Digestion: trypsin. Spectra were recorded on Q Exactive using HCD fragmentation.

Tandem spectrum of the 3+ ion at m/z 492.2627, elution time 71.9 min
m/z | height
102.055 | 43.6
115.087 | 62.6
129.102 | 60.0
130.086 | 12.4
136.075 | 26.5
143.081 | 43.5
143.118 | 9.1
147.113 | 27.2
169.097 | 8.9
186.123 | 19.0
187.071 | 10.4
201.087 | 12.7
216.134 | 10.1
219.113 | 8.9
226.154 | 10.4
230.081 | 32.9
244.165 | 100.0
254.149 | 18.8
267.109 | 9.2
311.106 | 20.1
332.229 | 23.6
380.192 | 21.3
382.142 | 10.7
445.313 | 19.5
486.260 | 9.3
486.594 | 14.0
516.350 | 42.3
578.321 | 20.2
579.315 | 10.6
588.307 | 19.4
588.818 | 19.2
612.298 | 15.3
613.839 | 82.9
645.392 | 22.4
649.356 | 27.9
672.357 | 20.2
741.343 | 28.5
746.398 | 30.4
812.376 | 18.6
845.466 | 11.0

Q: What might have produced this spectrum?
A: EGISKDEAEALK(cam)K
Confidence: 90%

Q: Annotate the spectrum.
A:
mz,ion
102.06,a1
129.10,y1-H2O
130.09,y1-NH3
147.11,y1
187.07,b2
332.23,y2
445.31,y3
486.26,precursor-H2O+++
486.59,precursor-H2O+++ isotope
516.35,y4
579.32,y10-H2O++
612.30,b6-H2O
645.39,y5
741.34,b7-H2O
812.38,b8-H2O
845.47,y7

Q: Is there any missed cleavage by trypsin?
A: The peptide has 1, after K5.

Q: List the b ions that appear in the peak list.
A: b2.

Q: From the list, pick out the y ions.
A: y1, y2, y3, y4, y5 and y7.